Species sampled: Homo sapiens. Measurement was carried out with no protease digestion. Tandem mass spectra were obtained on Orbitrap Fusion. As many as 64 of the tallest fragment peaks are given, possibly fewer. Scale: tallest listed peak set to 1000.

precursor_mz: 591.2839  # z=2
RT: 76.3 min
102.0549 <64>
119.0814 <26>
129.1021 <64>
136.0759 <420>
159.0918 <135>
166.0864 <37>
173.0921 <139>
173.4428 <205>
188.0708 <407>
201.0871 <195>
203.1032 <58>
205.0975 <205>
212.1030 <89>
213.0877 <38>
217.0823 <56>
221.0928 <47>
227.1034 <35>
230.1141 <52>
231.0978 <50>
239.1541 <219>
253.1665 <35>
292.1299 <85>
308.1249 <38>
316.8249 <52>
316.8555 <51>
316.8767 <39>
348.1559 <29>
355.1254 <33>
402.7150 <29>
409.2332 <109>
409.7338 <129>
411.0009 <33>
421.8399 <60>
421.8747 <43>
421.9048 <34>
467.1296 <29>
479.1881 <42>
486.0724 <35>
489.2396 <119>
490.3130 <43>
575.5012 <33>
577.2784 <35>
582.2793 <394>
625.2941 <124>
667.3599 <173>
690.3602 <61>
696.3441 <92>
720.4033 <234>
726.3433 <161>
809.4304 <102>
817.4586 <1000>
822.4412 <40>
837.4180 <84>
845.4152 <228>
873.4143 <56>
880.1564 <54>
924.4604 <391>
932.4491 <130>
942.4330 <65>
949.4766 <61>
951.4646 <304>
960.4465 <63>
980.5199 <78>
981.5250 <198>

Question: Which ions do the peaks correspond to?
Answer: y1 (205.0975) | y4 (577.2784) | y5 (690.3602) | y6 (837.4180) | y7 (951.4646) | b2 (231.0978) | b8^2+ (489.2396) | b2-H2O (213.0877) | b8-NH3 (960.4465) | a2 (203.1032) | precursor-H2O^2+ (582.2793) | Imm-E (102.0549) | Imm-W (159.0918)

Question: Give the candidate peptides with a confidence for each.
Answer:
- TENFLRDTW	fairly high, 95%

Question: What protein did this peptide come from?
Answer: TIR domain-containing adapter molecule 2 (TICAM2, Q86XR7), residues 140 to 148.

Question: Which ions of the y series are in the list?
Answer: y1, y4, y5, y6 and y7.

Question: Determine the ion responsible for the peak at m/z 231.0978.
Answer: m/z 231.0978 is labelled b2, which refers to the first 2 residues (TE), charge 1+.